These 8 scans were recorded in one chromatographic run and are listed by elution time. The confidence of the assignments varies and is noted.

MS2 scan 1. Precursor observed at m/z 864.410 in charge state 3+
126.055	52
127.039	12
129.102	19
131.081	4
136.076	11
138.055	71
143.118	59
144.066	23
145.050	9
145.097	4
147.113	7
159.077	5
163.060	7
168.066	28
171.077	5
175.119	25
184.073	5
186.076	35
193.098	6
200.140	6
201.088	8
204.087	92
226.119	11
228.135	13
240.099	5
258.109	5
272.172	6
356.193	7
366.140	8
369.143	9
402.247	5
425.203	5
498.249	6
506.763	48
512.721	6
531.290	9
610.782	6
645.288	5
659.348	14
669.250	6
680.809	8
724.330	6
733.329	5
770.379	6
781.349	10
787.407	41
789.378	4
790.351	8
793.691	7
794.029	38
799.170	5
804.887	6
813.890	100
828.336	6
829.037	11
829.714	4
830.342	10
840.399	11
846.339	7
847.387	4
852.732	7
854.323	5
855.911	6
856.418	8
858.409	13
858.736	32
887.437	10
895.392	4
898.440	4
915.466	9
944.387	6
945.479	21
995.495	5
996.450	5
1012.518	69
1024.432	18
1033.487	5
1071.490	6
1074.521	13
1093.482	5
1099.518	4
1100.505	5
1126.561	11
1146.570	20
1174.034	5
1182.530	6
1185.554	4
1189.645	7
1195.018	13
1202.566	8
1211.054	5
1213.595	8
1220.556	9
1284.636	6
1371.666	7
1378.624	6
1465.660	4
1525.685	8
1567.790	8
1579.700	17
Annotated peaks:
175.119 y1 +R
402.247 y3 +QV
531.290 y4 +E
659.348 y5 +Q
787.407 y6 +Q
915.466 y7 +Q
1012.518 y8 +P
506.763 y8++
1126.561 y9 +N
1213.595 y10 +S
1284.636 y11 +A
1371.666 y12 +S
1567.790 y14 +PV
1211.054 y22++
228.135 b2 +(cam)-LG
356.193 b3 +Q
895.392 b8
1024.432 b9 +E
512.721 b9++
1220.556 b11 +PV
610.782 b11++
1378.624 b13 +SA
1465.660 b14 +S
733.329 b14++
1579.700 b15 +N
790.351 b15++
770.379 y6-NH3
898.440 y7-NH3
995.495 y8-NH3
498.249 y8-NH3++
840.399 y15-NH3++
1174.034 y21-NH3++
645.288 b12-H2O++
680.809 b13-H2O++
724.330 b14-H2O++
781.349 b15-H2O++
143.118 a1
200.140 a2
858.409 parent-H2O+++
858.736 parent-NH3+++
131.081 int SA-CO
159.077 int SA
226.119 int PQ
240.099 int QE-H2O
258.109 int QE
Plausible peptides: {"(cam)-LGQTADDHEPVSASNPQQQEQVR": "75%"}

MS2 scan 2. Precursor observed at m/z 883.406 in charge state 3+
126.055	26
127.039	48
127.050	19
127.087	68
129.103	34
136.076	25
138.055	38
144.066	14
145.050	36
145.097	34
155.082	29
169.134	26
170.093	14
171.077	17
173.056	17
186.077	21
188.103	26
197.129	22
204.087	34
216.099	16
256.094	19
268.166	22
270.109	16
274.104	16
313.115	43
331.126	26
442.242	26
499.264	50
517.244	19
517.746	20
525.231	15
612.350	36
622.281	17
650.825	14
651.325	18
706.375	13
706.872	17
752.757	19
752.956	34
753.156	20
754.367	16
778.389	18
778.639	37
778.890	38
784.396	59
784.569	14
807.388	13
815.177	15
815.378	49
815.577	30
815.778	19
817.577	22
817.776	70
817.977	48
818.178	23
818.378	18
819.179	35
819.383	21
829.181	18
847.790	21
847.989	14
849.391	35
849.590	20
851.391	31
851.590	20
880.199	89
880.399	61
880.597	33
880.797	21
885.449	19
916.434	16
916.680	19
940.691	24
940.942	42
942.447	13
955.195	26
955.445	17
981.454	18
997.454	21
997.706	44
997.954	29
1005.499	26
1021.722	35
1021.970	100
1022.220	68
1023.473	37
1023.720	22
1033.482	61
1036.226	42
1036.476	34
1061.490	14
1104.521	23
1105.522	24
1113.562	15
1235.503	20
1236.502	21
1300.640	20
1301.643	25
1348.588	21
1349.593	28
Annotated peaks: none
Plausible peptides: no peptide assigned

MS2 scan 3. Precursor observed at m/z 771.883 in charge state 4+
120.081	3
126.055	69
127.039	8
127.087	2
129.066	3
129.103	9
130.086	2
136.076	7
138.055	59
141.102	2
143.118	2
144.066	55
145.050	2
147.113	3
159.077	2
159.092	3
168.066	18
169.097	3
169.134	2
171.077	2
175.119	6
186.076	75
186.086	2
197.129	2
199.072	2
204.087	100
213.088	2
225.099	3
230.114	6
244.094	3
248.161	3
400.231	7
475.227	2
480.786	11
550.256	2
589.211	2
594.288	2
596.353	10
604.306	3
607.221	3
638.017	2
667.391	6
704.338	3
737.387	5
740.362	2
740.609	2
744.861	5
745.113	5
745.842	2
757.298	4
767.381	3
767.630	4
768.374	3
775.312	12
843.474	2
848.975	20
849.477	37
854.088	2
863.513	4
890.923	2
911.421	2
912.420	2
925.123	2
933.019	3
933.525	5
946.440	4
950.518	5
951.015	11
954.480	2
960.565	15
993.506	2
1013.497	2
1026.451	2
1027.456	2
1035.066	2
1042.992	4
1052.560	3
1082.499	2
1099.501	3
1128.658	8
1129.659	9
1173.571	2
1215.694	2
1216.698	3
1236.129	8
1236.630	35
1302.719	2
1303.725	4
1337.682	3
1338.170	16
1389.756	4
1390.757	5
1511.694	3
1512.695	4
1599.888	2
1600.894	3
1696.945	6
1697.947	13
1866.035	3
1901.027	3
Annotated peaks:
147.113 y1 +K
248.161 y2 +T
704.338 y6
946.440 y8 +NQ
1173.571 y10 +NL
993.506 y18++
225.099 b2 +HS
1099.501 b9
550.256 b9++
1013.497 b18++
129.103 y1-H2O
130.086 y1-NH3
890.923 b16-H2O++
767.381 parent-H2O++++
767.630 parent-NH3++++
120.081 immonium F
Plausible peptides: {"HSHVDH(cam)NSKPLETTGTLNLNQGFHDTK": "15%", "HSH(cam)VDHNSKPLETTGTLNLNQGFHDTK": "15%"}
Same sequence; the site is what is uncertain.

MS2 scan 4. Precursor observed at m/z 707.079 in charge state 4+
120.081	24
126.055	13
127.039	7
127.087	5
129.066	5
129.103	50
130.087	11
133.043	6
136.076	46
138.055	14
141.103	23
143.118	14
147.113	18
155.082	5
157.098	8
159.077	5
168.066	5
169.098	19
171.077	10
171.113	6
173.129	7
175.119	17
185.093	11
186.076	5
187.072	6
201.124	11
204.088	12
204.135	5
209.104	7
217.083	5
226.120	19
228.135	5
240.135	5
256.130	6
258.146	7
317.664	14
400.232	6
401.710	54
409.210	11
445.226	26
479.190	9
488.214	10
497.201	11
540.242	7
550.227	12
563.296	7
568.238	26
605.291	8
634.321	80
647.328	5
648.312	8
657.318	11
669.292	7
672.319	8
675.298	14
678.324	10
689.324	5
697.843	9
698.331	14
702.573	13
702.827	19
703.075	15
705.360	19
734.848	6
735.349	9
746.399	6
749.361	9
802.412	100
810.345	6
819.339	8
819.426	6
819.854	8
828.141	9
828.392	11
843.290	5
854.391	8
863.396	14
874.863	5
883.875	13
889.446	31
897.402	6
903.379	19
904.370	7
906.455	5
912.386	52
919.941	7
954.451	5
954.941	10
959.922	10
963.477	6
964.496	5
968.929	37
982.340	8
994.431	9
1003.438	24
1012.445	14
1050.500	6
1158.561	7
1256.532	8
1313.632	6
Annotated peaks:
147.113 y1 +K
409.210 y3 +FD
634.321 y5 +PQ
317.664 y5++
705.360 y6 +A
802.412 y7 +P
401.710 y7++
889.446 y8 +S
445.226 y8++
497.201 b4
568.238 b5 +A
1050.500 b9
883.875 b15++
912.386 b16++ +G
968.929 b17++ +L
1012.445 b18++ +S
675.298 b18+++
129.103 y1-H2O
130.087 y1-NH3
479.190 b4-H2O
550.227 b5-H2O
1313.632 b12-H3PO4
657.318 b12-H3PO4++
810.345 b14-H2O++
874.863 b15-H2O++
863.396 b16-H3PO4++
903.379 b16-H2O++
919.941 b17-H3PO4++
959.922 b17-H2O++
1003.438 b18-H2O++
540.242 a5
702.573 parent-H2O++++
702.827 parent-NH3++++
141.103 int AP-CO
143.118 int GL-CO
157.098 int SP-CO
159.077 int EG-CO
169.098 int AP
171.113 int GL
173.129 int LS-CO
185.093 int SP
187.072 int EG
201.124 int LS
209.104 int HA
226.120 int PQ
240.135 int GLS-H2O
256.130 int SPA
258.146 int GLS
488.214 int PQFD
120.081 immonium F
703.075 parent-NH3++++ M+1
Plausible peptides: {"ETEHAPTQRPPS(ph)PEEGLSPAPQFDK": "85%"}

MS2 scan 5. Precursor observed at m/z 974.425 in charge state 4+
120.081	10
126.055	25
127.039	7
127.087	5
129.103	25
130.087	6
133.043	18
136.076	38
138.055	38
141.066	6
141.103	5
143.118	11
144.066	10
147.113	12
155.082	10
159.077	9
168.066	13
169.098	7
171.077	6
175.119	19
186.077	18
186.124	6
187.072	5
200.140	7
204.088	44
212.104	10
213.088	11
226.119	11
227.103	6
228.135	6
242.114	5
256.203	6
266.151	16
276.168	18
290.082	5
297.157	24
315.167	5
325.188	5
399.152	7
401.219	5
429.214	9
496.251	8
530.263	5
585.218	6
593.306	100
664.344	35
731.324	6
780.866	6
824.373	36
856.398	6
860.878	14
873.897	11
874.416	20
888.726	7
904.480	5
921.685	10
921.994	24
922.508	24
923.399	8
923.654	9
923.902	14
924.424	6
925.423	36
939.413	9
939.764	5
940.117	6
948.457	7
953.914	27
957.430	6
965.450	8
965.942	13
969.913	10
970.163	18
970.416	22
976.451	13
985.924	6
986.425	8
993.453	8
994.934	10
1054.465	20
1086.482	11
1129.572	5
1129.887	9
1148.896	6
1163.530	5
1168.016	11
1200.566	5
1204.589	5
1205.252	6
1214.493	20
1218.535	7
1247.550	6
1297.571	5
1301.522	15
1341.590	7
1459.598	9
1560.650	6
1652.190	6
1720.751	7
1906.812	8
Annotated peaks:
175.119 y1 +R
276.168 y2 +T
496.251 y4 +GY
593.306 y5 +P
297.157 y5++
664.344 y6 +A
824.373 y7 +C(cam)
925.423 y8 +T
1054.465 y9 +E
1214.493 y10 +C(cam)
1301.522 y11 +S
1459.598 y13 +GT
1560.650 y14 +T
994.934 y18++
187.072 b2 +AD
399.152 b4 +PN(deam)
585.218 b6 +GE
873.897 b17++
1906.812 b18 +C(cam)
953.914 b18++
1086.482 b21++ +PPA
1168.016 b22++ +Y
1218.535 b23++ +T
1297.571 b25++ +GT
985.924 y18-H2O++
986.425 y18-NH3++
159.077 a2
969.913 parent-H2O++++
970.163 parent-NH3++++
127.087 int GP-CO
141.103 int PA-CO
155.082 int GP
169.098 int PA
213.088 int DP
226.119 int GPA
266.151 int PPA
290.082 int C(cam)E
429.214 int PPAY
530.263 int PPAYT
133.043 immonium C(cam)
136.076 immonium Y
970.416 parent-NH3++++ M+1
Plausible peptides: {"ADPN(deam)GEGPAALHVEQC(cam)VC(cam)PPAYTGTSC(cam)ETC(cam)APGYTR": "98%"}

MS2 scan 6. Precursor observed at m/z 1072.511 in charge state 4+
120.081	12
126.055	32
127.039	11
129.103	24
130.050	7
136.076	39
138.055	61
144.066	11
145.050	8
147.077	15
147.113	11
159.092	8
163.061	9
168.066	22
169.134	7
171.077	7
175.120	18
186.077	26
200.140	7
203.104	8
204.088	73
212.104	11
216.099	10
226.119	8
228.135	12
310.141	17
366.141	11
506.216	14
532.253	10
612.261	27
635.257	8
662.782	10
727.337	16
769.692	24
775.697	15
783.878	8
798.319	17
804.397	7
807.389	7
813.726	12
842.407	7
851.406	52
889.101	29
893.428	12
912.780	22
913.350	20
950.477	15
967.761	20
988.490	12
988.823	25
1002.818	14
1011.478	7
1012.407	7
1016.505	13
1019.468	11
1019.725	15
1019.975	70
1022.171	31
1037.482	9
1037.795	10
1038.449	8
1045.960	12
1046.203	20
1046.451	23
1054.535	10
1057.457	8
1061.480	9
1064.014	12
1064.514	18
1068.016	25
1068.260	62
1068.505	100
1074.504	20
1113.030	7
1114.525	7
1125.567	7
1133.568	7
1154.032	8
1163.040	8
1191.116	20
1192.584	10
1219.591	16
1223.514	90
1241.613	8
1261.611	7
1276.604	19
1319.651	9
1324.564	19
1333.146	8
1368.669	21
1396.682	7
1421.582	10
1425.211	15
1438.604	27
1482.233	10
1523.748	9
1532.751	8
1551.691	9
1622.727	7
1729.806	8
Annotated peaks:
175.120 y1 +R
506.216 y5
635.257 y6 +E
798.319 y7 +Y
913.350 y8 +D
1223.514 y11 +PNV
612.261 y11++
1324.564 y12 +T
662.782 y12++
1438.604 y13 +N
1551.691 y14 +L
1622.727 y15 +A
532.253 b4
893.428 b14++
1163.040 b19++
775.697 b19+++
1219.591 b20++ +I
1276.604 b21++ +N
851.406 b21+++
1333.146 b22++ +L
889.101 b22+++
1368.669 b23++ +A
912.780 b23+++
1425.211 b24++ +L
950.477 b24+++
1482.233 b25++ +N
988.490 b25+++
1532.751 b26++ +T
1022.171 b26+++
1125.567 b29+++ +PNV
1421.582 y13-NH3
1068.505 b9-H2O
1154.032 b19-H2O++
1523.748 b26-H2O++
1068.260 parent-NH3++++
200.140 int IN-CO
212.104 int PN
216.099 int NT
226.119 int QP
228.135 int IN
136.076 immonium Y
988.823 b25+++ M+1
Plausible peptides: {"YRPDEQPSLRPH(cam)HDSSTYTINLALNTPNVDYEGGGC(cam)R": "30%", "YRPDEQPSLRPHH(cam)DSSTYTINLALNTPNVDYEGGGC(cam)R": "30%", "YRPDEQPSLRPHHD(cam)SSTYTINLALNTPNVDYEGGGC(cam)R": "10%"}
Same sequence; the site is what is uncertain.

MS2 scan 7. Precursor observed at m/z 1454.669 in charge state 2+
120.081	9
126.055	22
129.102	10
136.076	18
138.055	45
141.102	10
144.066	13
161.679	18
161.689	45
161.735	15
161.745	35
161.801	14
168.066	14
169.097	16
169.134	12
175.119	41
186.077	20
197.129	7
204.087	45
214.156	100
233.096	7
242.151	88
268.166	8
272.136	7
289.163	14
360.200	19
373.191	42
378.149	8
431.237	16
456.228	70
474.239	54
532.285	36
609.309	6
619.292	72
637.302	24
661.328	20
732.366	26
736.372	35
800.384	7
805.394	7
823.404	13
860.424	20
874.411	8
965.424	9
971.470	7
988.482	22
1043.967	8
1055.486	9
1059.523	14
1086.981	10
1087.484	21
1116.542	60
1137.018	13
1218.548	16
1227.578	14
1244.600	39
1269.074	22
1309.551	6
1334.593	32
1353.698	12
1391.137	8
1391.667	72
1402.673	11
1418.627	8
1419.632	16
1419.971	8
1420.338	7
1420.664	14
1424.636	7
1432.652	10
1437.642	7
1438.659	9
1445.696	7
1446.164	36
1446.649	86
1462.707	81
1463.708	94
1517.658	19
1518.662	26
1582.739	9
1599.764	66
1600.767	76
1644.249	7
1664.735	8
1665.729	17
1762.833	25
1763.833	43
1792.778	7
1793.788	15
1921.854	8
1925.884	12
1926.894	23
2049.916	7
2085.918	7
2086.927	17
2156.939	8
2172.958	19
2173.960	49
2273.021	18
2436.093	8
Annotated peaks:
175.119 y1 +R
289.163 y2 +N
360.200 y3 +A
431.237 y4 +A
532.285 y5 +T
661.328 y6 +E
732.366 y7 +A
860.424 y8 +Q
988.482 y9 +Q
1059.523 y10 +A
1116.542 y11 +G
1244.600 y12 +Q
1391.667 y13 +F
1462.707 y14 +A
1599.764 y15 +H
800.384 y15++
1762.833 y16 +Y
1925.884 y17 +Y
2085.918 y18 +C(cam)
2172.958 y19 +S
1086.981 y19++
242.151 b2 +(cam)-AI
373.191 b3 +M
474.239 b4 +T
637.302 b5 +Y
736.372 b6 +V
823.404 b7 +S
1309.551 b10 +C(cam)YY
1517.658 b12 +HA
1664.735 b13 +F
1792.778 b14 +Q
272.136 y2-NH3
1227.578 y12-NH3
1582.739 y15-NH3
456.228 b4-H2O
619.292 b5-H2O
805.394 b7-H2O
965.424 b8-H2O
214.156 a2
609.309 a5
233.096 int MT
120.081 immonium F
136.076 immonium Y
1087.484 y19++ M+1
1463.708 y14 M+1
1518.662 b12 M+1
1600.767 y15 M+1
1763.833 y16 M+1
1793.788 b14 M+1
1926.894 y17 M+1
2086.927 y18 M+1
2173.960 y19 M+1
Plausible peptides: {"(cam)-AIMTYVSC(cam)YYHAFQGAQQAETAANR": "75%"}

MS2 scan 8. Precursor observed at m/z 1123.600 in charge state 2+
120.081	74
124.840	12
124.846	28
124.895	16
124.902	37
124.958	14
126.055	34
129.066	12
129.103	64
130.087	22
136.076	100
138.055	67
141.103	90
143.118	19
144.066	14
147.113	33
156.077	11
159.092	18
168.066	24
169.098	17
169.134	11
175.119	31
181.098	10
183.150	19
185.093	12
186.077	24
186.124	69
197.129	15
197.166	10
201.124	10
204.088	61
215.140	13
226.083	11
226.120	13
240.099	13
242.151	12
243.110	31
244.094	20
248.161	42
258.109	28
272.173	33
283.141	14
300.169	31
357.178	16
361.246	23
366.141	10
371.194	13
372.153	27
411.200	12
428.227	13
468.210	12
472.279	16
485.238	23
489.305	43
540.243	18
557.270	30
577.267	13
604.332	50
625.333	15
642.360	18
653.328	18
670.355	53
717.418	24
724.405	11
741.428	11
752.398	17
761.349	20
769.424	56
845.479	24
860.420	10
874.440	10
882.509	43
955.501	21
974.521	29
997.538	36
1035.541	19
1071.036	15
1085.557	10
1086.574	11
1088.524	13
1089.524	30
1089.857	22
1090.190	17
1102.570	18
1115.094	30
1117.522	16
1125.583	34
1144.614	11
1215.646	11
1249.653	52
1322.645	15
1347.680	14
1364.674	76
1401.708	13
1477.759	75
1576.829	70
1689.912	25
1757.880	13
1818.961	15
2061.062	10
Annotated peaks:
147.113 y1 +K
248.161 y2 +T
361.246 y3 +L
489.305 y4 +Q
604.332 y5 +D
717.418 y6 +I
845.479 y7 +Q
974.521 y8 +E
1102.570 y9 +Q
1249.653 y10 +F
625.333 y10++
1364.674 y11 +D
1477.759 y12 +I
1576.829 y13 +V
1689.912 y14 +I
1818.961 y15 +E
2061.062 y17 +NQ
186.124 b1 +(cam)-K
300.169 b2 +N
428.227 b3 +Q
557.270 b4 +E
670.355 b5 +I
769.424 b6 +V
882.509 b7 +I
997.538 b8 +D
1144.614 b9 +F
1401.708 b11 +QE
1757.880 b14 +QID
129.103 y1-H2O
130.087 y1-NH3
472.279 y4-NH3
1085.557 y9-NH3
283.141 b2-NH3
411.200 b3-NH3
540.243 b4-NH3
653.328 b5-NH3
752.398 b6-NH3
272.173 a2
642.360 a5
741.428 a6
197.129 int LT-H2O
215.140 int LT
240.099 int QE-H2O
242.151 int QI
243.110 int NQ
244.094 int DQ
258.109 int QE
357.178 int QID
371.194 int QEI
372.153 int NQE
485.238 int NQEI
120.081 immonium F
Plausible peptides: {"(cam)-KNQEIVIDFQEQIDQLTK": "90%"}
Protein's organism: Bombyx mori

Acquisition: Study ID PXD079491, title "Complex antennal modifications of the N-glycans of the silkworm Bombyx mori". The sample was taken from Bombyx mori. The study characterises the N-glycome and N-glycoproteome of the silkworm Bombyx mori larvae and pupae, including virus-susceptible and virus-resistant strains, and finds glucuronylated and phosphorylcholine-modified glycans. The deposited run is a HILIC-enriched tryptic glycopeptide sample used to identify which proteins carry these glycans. Sample details: extract: HILIC glycopeptide enrichment, trypsin in-solution digest. enzyme=trypsin. Data were collected with HCD fragmentation on Q Exactive HF.